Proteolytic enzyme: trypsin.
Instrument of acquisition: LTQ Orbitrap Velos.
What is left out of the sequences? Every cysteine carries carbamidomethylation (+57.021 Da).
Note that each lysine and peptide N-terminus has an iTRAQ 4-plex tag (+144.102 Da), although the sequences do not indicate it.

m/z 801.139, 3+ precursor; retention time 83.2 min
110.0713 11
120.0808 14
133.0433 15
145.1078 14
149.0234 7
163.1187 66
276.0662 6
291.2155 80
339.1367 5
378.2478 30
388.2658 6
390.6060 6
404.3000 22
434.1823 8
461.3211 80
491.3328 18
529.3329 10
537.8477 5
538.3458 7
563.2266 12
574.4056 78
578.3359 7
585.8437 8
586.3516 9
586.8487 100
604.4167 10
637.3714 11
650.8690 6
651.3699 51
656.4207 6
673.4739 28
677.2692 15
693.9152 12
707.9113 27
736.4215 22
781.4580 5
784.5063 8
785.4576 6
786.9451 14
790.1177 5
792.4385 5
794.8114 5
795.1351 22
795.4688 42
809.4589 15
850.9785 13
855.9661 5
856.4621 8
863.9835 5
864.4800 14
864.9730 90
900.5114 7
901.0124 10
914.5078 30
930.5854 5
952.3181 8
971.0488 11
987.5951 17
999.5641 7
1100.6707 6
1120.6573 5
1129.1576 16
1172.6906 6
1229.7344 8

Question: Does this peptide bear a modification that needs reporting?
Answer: No, none to report.

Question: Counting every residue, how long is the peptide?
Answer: It has 17 residues.

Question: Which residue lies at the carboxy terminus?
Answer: Lysine, i.e. K.

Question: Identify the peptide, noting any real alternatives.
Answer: LLREEKDELGEQVLGLK
Chance of being right: 99%

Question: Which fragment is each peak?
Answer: 145.1078 whole tag, 291.2155 y1, 404.3000 y2, 461.3211 y3, 529.3329 b6^2, 574.4056 y4, 578.3359 b7-NH3^2, 586.8487 b7^2, 651.3699 b8^2, 656.4207 b4, 673.4739 y5, 707.9113 b9^2, 736.4215 b10^2, 784.5063 y6-NH3, 785.4576 b5, 792.4385 b11-NH3^2, 795.1351 prec-H2O^3, 795.4688 prec-NH3^3, 855.9661 b12-H2O^2, 856.4621 b12-NH3^2, 864.9730 b12^2, 914.5078 b13^2, 971.0488 b14^2, 987.5951 y8, 999.5641 b15^2, 1172.6906 b7, 1229.7344 y10

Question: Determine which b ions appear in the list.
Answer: b4, b5, b6, b7, b8, b9, b10, b12, b13, b14 and b15.

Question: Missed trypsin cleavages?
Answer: 2 missed: after R3 and K6.